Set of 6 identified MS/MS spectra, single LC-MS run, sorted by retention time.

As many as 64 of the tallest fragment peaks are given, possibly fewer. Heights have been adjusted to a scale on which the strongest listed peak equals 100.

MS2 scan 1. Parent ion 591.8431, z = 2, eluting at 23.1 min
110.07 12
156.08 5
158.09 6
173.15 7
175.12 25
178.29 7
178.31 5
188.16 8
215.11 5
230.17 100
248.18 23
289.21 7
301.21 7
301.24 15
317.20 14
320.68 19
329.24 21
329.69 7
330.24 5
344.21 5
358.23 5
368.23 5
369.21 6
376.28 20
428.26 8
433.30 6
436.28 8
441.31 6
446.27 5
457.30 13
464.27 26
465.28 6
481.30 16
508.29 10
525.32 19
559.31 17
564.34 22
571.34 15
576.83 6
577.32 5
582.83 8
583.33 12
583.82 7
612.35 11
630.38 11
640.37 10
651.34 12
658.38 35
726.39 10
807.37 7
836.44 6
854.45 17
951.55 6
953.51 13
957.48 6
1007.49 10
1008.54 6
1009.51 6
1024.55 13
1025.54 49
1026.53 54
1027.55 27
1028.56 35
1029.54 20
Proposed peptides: {"[+229.1629]-VQNSPPVGR": "99%"}
PTMs: a TMT 6/10/11-plex tag on the N-terminus
Backbone bonds with an ion: 7 of 8
Observed mass: 1181.672 Da
Peak annotations: 158.09: y1-NH3; 175.12: y1; 215.11: y2-NH3; 230.17: intact tag; 301.24: a1; 329.24: b1; 428.26: y4; 457.30: b2; 508.29: y5-NH3; 525.32: y5; 571.34: b3; 582.83: p-H2O^2+; 583.33: p-NH3^2+; 612.35: y6; 630.38: a4; 640.37: b4-H2O; 658.38: b4; 726.39: y7; 836.44: y8-H2O; 854.45: y8; 951.55: b7

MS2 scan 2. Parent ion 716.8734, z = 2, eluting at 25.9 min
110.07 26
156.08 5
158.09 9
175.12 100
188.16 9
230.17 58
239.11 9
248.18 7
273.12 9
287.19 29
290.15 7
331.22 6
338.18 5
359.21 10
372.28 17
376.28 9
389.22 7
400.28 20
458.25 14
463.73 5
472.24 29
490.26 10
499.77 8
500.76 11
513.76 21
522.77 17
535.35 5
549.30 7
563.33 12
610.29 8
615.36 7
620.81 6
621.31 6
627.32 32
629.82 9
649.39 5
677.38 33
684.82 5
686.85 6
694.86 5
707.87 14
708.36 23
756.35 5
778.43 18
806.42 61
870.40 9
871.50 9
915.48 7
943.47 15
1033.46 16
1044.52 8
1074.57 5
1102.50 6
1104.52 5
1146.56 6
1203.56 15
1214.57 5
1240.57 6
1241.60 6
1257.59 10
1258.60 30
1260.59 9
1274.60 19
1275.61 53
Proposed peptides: {"[+229.1629]-GLYNEHTVDR": "99%"}
PTMs: a TMT 6/10/11-plex tag on the N-terminus
Backbone bonds with an ion: 9 of 9
Observed mass: 1431.732 Da
Peak annotations: 110.07: imm. H; 158.09: y1-NH3; 175.12: y1; 230.17: intact tag; 239.11: int(HT); 273.12: y2-NH3; 287.19: b1; 290.15: y2; 338.18: int(HTV); 372.28: a2; 389.22: y3; 400.28: b2; 463.73: b6-NH3^2+; 472.24: b6^2+; 490.26: y4; 513.76: b7-H2O^2+; 522.77: b7^2+; 535.35: a3; 563.33: b3; 610.29: y5-NH3; 620.81: b9-H2O^2+; 621.31: b9-H2O^2+ isotope; 627.32: y5; 629.82: b9^2+; 649.39: a4; 677.38: b4; 707.87: p-H2O^2+; 708.36: p-NH3^2+; 756.35: y6; 778.43: a5; 806.42: b5; 870.40: y7; 943.47: b6; 1033.46: y8; 1044.52: b7; 1146.56: y9; 1241.60: b9-NH3; 1258.60: b9

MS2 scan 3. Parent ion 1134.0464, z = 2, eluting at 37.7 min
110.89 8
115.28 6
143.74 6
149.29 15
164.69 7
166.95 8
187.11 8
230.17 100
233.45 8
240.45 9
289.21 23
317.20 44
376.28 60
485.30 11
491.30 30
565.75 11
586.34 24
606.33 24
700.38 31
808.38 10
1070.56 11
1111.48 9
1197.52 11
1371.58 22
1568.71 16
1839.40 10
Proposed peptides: {"[+229.1629]-SPATNPVSSSGGGMSDDDK[+229.1629]": "99%"}
PTMs: a TMT 6/10/11-plex tag on the N-terminus and a TMT 6/10/11-plex tag on K19
Backbone bonds with an ion: 10 of 18
Protein match: Conserved oligomeric Golgi complex subunit 2 (Cog2, Q921L5)
Observed mass: 2266.078 Da
Peak annotations: 230.17: intact tag; 289.21: a1; 317.20: b1; 376.28: y1; 485.30: b3; 491.30: y2; 586.34: b4; 606.33: y3; 700.38: b5; 808.38: y5; 1070.56: b9; 1197.52: y10; 1371.58: y12

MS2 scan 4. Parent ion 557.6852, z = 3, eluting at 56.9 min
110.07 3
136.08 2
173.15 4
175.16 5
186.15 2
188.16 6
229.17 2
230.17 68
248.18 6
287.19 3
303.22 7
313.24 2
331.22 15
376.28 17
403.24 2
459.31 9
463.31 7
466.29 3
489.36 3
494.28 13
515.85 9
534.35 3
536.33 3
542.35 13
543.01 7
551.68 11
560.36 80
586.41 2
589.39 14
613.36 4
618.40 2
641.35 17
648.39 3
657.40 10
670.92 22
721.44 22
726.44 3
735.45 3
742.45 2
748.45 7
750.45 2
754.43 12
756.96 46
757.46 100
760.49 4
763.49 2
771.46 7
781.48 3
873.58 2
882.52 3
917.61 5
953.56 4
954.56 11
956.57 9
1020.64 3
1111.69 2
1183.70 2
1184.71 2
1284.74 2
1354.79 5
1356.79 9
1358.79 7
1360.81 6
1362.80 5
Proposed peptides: {"[+229.1629]-TYFLK[+229.1629]PSK[+229.1629]": "99%"}
PTMs: a TMT 6/10/11-plex tag on the N-terminus, a TMT 6/10/11-plex tag on K5 and a TMT 6/10/11-plex tag on K8
Backbone bonds with an ion: 7 of 7
Protein match: Protein NipSnap homolog 3B (Nipsnap3b, Q9CQE1)
Observed mass: 1670.034 Da
Peak annotations: 136.08: imm. Y; 230.17: intact tag; 303.22: a1; 331.22: b1; 376.28: y1; 459.31: y4^2+; 463.31: y2; 466.29: a2; 494.28: b2; 515.85: y5^2+; 542.35: y3-H2O; 551.68: p-H2O^3+; 560.36: y3; 589.39: y6^2+; 613.36: a3; 641.35: b3; 648.39: b7^2+; 670.92: y7^2+; 726.44: a4; 754.43: b4; 781.48: int(YFLK[+229.1629]); 917.61: y4; 1111.69: b5

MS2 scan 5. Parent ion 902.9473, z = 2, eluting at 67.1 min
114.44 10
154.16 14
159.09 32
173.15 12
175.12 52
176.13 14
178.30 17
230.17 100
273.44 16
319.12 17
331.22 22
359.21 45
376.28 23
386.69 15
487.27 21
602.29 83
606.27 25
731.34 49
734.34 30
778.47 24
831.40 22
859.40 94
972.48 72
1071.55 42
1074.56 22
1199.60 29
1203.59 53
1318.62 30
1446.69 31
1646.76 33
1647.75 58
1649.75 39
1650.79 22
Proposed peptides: {"[+229.1629]-EQDEQLVQWMNR": "99%"}
PTMs: a TMT 6/10/11-plex tag on the N-terminus
Backbone bonds with an ion: 9 of 11
Observed mass: 1803.880 Da
Peak annotations: 159.09: imm. W; 175.12: y1; 230.17: intact tag; 331.22: a1; 359.21: b1; 487.27: b2; 602.29: b3; 606.27: y4; 731.34: b4; 734.34: y5; 831.40: a5; 859.40: b5; 972.48: b6; 1071.55: b7; 1074.56: y8; 1199.60: b8; 1203.59: y9; 1318.62: y10; 1446.69: y11

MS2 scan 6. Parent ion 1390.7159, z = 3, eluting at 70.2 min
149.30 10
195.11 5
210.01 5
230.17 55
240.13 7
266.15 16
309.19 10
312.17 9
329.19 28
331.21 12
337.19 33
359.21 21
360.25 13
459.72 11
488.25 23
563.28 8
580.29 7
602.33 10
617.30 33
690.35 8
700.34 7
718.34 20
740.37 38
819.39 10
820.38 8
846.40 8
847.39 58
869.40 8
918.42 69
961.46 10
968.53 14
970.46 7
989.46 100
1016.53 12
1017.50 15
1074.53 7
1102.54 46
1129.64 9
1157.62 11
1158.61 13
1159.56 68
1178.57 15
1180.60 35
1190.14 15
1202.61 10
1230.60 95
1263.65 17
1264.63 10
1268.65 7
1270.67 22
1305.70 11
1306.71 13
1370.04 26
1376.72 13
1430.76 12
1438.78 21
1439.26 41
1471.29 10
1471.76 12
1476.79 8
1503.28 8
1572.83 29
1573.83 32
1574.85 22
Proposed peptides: {"[+229.1629]-EEETEAAIGAPPAAPEGPETK[+229.1629]PVLM[+15.9949]PLTEGPGAEGPR": "90%"}
PTMs: a TMT 6/10/11-plex tag on the N-terminus, a TMT 6/10/11-plex tag on K21 and oxidation on M25
Backbone bonds with an ion: 15 of 36
Protein match: Transcription intermediary factor 1-beta (Trim28, Q62318)
Observed mass: 4169.126 Da
Peak annotations: 195.11: int(PP); 230.17: intact tag; 240.13: int(PAA); 266.15: int(APP); 312.17: y3-NH3; 329.19: y3; 331.21: a1; 337.19: int(APPA); 359.21: b1; 488.25: b2; 563.28: int(PPAAPE); 617.30: b3; 690.35: a4; 718.34: b4; 740.37: y8; 819.39: a5; 847.39: b5; 869.40: y9; 918.42: b6; 970.46: y10; 989.46: b7; 1102.54: b8; 1159.56: b9; 1180.60: y12; 1202.61: a10; 1230.60: b10; 1572.83: y16-CH4SO; 1573.83: y16-CH4SO isotope

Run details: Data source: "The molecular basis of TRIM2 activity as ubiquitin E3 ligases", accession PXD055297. The study's record names Homo sapiens and Mus musculus. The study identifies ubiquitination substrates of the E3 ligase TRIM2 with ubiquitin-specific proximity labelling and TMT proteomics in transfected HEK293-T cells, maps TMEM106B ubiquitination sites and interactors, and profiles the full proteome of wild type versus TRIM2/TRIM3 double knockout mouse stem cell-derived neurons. Lysis, reduction/alkylation, SP3 trypsin digestion, TMT isobaric labelling, pooling, offline high pH reversed-phase fractionation; nanoLC C18 with DDA on Orbitrap Fusion Lumos, positive mode. Conditions of this sample: method: TMT isobaric labelling, high pH reversed-phase fractionation, nanoLC-MS/MS DDA; fraction: fraction 7. Proteolysis was carried out with trypsin. Which fragmentation method? HCD.